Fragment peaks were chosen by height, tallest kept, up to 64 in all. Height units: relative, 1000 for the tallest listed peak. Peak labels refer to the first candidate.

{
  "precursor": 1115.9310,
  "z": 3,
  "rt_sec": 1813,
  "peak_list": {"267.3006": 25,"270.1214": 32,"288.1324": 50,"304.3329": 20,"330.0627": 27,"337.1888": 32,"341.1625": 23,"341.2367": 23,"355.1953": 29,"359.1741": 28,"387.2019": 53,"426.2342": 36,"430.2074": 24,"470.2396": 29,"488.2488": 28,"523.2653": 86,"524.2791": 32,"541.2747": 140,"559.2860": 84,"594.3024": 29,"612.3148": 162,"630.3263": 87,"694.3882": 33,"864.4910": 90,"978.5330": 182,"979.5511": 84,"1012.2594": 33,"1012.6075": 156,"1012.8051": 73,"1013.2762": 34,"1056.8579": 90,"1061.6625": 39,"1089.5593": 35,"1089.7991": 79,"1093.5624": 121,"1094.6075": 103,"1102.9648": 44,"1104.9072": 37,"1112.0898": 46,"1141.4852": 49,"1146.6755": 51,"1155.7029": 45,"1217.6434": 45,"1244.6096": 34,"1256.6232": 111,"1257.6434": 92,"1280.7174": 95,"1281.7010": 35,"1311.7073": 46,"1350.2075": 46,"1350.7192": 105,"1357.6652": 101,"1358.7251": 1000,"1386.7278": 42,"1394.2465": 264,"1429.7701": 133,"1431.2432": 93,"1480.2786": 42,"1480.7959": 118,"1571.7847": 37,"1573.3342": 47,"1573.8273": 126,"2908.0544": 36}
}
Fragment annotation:
270.1214 → int(WT-18)
288.1324 → int(WT)
387.2019 → b3
430.2074 → int(WTAA)
470.2396 → b4-18
488.2488 → b4
524.2791 → y4
541.2747 → b5-18
559.2860 → b5
612.3148 → b6-18
630.3263 → b6
694.3882 → y6
864.4910 → y8
978.5330 → y9
1093.5624 → y10
1217.6434 → y22^2
1256.6232 → y11
1280.7174 → b12
1281.7010 → y23^2
1350.2075 → y25-17^2
1350.7192 → y25-17^2+i
1357.6652 → y12
1358.7251 → y25^2
1394.2465 → y26^2
1429.7701 → y27^2
1480.2786 → y28^2
1571.7847 → y14
1573.3342 → y29^2
1573.8273 → y29^2+i
Match: TVWTAAPGQVLRPNSPVTLTYDNGLGLTFTR (0.90)
Modifications: none; Molecular formula: C151H237N41O45; Precursor error: +5.8 ppm; Share of listed intensity explained: 65%; Protein match: Membrane protein insertase YidC (yidC, B8H1E8); Taxon: Caulobacter vibrioides; Residues the ladder does not order: T1-V2, P7-G8, V10-R12, P13-V17, T18-L19, G24-L25, G26-L27, T28-R31

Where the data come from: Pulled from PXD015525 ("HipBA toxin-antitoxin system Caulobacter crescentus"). Taxon: Caulobacter vibrioides NA1000. Sample details: strain: NA1000; material: cells; genotype: wild type; time: exponential phase; medium: PYE; extract: SCX fraction, IMAC phosphopeptide enrichment. The peptides come from proteins digested with trypsin. Note that the data were acquired on Q Exactive with HCD fragmentation.